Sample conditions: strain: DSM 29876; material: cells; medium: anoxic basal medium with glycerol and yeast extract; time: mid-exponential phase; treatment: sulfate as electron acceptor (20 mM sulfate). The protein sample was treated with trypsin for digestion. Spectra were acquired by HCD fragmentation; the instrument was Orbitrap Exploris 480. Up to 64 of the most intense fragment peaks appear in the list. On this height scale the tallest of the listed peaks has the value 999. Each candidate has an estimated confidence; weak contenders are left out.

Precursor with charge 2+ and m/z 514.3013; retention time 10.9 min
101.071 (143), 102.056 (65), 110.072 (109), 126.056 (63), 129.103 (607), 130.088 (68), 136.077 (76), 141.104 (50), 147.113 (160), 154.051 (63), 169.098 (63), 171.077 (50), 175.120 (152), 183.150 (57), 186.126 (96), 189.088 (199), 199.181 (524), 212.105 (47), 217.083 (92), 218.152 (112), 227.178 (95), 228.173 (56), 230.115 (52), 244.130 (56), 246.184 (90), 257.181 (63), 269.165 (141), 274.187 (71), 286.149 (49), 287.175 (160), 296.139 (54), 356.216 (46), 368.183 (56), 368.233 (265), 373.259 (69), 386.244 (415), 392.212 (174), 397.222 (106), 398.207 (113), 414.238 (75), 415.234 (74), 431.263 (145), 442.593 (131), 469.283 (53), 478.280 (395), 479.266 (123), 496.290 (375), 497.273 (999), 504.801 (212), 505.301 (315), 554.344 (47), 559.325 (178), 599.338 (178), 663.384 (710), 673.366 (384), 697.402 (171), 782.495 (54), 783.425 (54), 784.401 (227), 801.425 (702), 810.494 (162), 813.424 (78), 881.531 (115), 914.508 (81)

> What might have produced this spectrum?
{"LIQNGEVVR": "very strong"}

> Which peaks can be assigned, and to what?
175.120 y1, 274.187 y2, 373.259 y3, 559.325 y5, 673.366 y6, 801.425 y7, 914.508 y8, 227.178 b2, 469.283 b4, 783.425 y7-H2O, 784.401 y7-NH3, 392.212 y7-H2O(2+), 199.181 a2, 505.301 prec-H2O(2+), 101.071 immonium Q, 102.056 immonium E

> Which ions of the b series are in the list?
b2 and b4.

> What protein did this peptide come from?
Arginine--tRNA ligase (argS, A0A8S0W6D8), residues 377 to 385.

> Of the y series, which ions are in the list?
y1, y2, y3, y5, y6, y7 and y8.